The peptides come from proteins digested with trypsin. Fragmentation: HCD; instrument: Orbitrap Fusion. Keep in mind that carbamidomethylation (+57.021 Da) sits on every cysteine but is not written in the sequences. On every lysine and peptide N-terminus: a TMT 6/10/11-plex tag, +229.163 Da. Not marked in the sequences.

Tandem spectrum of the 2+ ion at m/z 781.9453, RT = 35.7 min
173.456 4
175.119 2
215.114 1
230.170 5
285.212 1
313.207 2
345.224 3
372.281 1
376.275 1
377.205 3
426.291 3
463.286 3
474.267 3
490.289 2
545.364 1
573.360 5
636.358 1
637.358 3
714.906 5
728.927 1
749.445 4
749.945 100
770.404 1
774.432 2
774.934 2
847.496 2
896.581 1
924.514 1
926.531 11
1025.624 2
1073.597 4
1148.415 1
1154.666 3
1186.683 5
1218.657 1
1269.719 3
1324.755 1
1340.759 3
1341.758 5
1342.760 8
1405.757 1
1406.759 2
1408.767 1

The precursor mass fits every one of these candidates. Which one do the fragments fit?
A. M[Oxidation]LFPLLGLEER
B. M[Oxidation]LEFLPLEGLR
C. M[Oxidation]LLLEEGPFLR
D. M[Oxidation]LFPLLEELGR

(D)

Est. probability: 0.99
Annotation: 175.119 y1 | 215.114 y2-NH3 | 230.170 cleaved tag | 345.224 y3 | 377.205 b1 | 426.291 b2-CH4SO | 474.267 y4 | 490.289 b2 | 573.360 b3-CH4SO | 637.358 b3 | 749.945 prec-CH4SO^2 | 847.496 b5 | 896.581 b6-CH4SO | 926.531 y8 | 1025.624 b7-CH4SO | 1073.597 y9 | 1154.666 b8-CH4SO | 1186.683 y10 | 1218.657 b8